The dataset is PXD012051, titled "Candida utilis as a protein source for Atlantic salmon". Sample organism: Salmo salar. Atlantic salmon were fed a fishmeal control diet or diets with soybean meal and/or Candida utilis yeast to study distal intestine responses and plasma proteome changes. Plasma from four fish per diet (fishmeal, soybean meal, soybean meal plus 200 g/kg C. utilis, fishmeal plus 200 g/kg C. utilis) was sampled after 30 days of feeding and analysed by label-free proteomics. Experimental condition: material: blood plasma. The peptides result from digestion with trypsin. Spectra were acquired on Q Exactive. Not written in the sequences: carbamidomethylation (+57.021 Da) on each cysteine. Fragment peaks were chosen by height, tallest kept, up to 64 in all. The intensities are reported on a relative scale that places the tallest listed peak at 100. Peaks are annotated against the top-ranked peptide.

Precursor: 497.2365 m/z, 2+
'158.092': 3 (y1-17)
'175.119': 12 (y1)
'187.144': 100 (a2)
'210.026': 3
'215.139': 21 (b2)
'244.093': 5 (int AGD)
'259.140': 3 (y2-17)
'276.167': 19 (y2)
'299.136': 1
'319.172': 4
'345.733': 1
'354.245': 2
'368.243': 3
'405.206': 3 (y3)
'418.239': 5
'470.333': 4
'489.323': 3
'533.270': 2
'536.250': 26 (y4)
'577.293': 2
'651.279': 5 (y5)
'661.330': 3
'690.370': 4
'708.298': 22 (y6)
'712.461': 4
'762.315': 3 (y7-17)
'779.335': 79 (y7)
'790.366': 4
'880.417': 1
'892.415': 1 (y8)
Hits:
1) TLAGDMETR: very strong
Formula: C39H68N12O16S
Error: -1.3 ppm
Matched intensity: 87%
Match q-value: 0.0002
Measured neutral mass: 992.458 Da
Cleavage: one end was not made by the enzyme